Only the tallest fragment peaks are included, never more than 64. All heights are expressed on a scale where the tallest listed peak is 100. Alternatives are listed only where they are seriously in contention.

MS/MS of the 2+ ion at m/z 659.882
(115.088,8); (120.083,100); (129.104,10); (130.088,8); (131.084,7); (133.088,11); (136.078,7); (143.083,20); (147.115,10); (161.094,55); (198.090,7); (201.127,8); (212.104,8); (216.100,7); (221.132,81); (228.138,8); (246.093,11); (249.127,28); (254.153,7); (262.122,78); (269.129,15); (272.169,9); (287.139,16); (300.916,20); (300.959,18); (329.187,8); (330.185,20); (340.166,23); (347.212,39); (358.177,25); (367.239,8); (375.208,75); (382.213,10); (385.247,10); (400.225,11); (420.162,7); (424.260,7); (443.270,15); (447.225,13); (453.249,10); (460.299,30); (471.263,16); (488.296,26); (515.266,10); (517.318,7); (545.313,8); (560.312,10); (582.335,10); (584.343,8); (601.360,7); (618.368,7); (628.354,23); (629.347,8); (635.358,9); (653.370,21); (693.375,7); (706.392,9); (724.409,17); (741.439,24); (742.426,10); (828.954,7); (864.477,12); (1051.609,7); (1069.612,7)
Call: GGFLLGTIIGGTAAA
Confidence: confident, 99%
Calculated mass: 1317.7293 Da
Backbone bonds with an ion: 7 of 14
Neutral mass: 1317.749 Da
Cleavage: one end was not made by the enzyme
Fragment matches: 120.083 imm(F), 262.122 b(3), 375.208 b(4), 161.094 y(2), 347.212 a(4), 460.299 a(5), 488.296 b(5), 741.439 b(8)-H2O, 628.354 b(7)-H2O, 143.083 y(2)-H2O, 287.139 int. GGTA, 447.225 y(6), 560.312 y(7), 385.247 int. LLGT, 228.138 int. IGG, 329.187 int. IGGT, 545.313 b(6), 216.100 int. GGT, 517.318 a(6), 1069.612 b(12)-H2O, 198.090 int. GGT-H2O

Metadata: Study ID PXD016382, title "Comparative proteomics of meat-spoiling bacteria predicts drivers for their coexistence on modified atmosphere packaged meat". The sample: material: bacterial cells; medium: meat simulation medium; time: exponential growth phase. Digestion enzyme: trypsin. Which instrument and fragmentation? Q Exactive HF-X and HCD.